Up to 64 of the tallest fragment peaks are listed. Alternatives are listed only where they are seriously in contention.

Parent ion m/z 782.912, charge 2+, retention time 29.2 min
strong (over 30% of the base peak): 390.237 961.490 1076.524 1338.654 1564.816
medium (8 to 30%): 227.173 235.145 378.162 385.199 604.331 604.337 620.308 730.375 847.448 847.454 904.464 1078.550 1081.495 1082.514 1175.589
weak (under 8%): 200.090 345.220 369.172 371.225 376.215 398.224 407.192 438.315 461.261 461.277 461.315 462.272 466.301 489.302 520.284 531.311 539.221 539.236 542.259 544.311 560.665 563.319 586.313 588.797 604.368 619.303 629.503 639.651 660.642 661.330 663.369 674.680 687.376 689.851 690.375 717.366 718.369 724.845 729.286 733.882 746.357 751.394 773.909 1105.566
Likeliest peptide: LLYVDGGPSTTGTVGK
Chance of being right: 0.99
Calculated monoisotopic mass: 1563.8144 Da
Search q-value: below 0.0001
Species: Caulobacter vibrioides
Peptide ends: one end was not made by the enzyme
Residues the ladder does not order: P8-S9, G12-K16
Fragment ions: b2 = 227.173, internal-YVD = 378.162, b3 = 390.237, y5 = 461.277, b4 = 489.302, y6-H2O = 544.311, b5-H2O = 586.313, b5 = 604.331, y14-NH3^2+ = 661.330, y7 = 663.369, a7 = 690.375, y15-H2O^2+ = 717.366, b7 = 718.369, precursor-H2O^2+ = 773.909, y9 = 847.454, y10 = 904.464, y11 = 961.490, y12 = 1076.524, y13 = 1175.589, y14 = 1338.654, precursor = 1564.816

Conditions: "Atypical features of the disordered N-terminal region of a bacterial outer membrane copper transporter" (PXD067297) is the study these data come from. The analysed material came from Caulobacter vibrioides NA1000. The sample: strain: NA1000; medium: PYE. Cleavage enzyme: trypsin. The measurements were made on timsTOF Pro.